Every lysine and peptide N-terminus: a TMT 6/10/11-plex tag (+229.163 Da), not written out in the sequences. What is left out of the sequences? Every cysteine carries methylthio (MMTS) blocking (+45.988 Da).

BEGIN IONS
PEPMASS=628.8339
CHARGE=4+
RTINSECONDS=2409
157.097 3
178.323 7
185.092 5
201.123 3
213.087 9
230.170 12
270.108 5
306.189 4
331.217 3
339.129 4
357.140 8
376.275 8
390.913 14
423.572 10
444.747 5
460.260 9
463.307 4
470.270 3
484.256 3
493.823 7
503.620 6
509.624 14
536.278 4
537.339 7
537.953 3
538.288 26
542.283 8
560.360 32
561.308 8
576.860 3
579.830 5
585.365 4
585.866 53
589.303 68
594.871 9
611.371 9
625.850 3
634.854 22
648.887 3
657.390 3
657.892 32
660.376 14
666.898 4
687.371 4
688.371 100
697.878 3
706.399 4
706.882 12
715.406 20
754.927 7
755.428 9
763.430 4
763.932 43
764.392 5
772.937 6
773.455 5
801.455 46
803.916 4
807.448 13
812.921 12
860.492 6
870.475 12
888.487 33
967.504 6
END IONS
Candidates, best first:
1. TEEVLSPDGSPSKS(+79.97)PSK [95%]
Theoretical neutral mass: 2511.3078 Da
Error: -0.5 ppm
Explained intensity: 79%
Protein match: Gamma-adducin (Add3, Q9QYB5)
Neutral mass: 2511.306 Da
Fragment assignments:
157.097 int. SP-CO
185.092 int. SP
201.123 int. LS
213.087 int. PD
230.170 tag ion
270.108 int. PDG
331.217 b1
357.140 int. SPDG
376.275 y1
423.572 y7(3+)
460.260 b2
463.307 y2
493.823 y5-H3PO4(2+)
537.339 y6-H3PO4(2+)
542.283 y11(3+)
560.360 y3
561.308 a3
585.866 y7-H3PO4(2+)
589.303 b3
625.850 y7-H2O(2+)
634.854 y7(2+)
657.892 y9-H3PO4(2+)
660.376 a4
688.371 b4
697.878 y9-H2O(2+)
706.882 y9(2+)
715.406 y10-H3PO4(2+)
763.932 y11-H3PO4(2+)
764.392 y10(2+)
773.455 a5
801.455 b5
803.916 y11-H2O(2+)
807.448 y12-H3PO4(2+)
812.921 y11(2+)
860.492 a6
870.475 b6-H2O
888.487 b6

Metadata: The sample derives from Mus musculus. The sample was digested using trypsin. The mass spectrometer used for acquisition was Orbitrap Fusion Lumos.